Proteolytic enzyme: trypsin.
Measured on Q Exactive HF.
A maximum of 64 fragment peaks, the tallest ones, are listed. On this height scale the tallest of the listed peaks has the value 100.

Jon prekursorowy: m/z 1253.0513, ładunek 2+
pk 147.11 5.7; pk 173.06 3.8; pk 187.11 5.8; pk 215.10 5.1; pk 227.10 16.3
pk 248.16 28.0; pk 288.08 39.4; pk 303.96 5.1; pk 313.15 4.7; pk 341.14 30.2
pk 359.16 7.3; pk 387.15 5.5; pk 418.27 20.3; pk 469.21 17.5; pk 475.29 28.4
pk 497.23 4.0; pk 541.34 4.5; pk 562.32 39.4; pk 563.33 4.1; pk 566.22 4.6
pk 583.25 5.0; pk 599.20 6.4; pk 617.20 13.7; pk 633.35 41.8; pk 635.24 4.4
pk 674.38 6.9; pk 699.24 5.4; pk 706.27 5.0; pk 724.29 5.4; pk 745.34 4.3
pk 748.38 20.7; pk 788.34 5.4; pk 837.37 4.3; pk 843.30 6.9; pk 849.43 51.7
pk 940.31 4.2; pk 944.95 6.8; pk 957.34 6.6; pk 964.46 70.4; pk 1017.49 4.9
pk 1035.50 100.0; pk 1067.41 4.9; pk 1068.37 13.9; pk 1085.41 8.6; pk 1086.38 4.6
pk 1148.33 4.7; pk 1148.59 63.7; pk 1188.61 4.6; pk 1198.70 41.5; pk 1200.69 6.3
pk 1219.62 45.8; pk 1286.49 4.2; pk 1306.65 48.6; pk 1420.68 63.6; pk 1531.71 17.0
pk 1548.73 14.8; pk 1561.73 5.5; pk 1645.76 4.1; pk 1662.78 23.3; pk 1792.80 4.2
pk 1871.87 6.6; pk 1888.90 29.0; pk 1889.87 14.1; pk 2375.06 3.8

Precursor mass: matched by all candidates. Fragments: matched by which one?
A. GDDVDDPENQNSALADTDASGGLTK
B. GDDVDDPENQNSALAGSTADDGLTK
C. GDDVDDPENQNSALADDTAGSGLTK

The peptide is GDDVDDPENQNSALADTDASGGLTK (A).

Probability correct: 99%
Peak annotations: 147.11 (y1), 248.16 (y2), 418.27 (y4), 475.29 (y5), 562.32 (y6), 633.35 (y7), 748.38 (y8), 849.43 (y9), 964.46 (y10), 1035.50 (y11), 1148.59 (y12), 1219.62 (y13), 1306.65 (y14), 1420.68 (y15), 1548.73 (y16), 1662.78 (y17), 1888.90 (y19), 944.95 (y19^2), 173.06 (b2), 288.08 (b3), 387.15 (b4), 617.20 (b6), 843.30 (b8), 957.34 (b9), 1085.41 (b10), 1286.49 (b12), 1017.49 (y11-18), 1531.71 (y16-17), 1645.76 (y17-17), 1871.87 (y19-17), 599.20 (b6-18), 940.31 (b9-17), 1068.37 (b10-17), 359.16 (a4), 187.11 (int(DV-28)), 215.10 (int(DV)), 227.10 (int(PE)), 341.14 (int(PEN)), 469.21 (int(PENQ)), 583.25 (int(PENQN))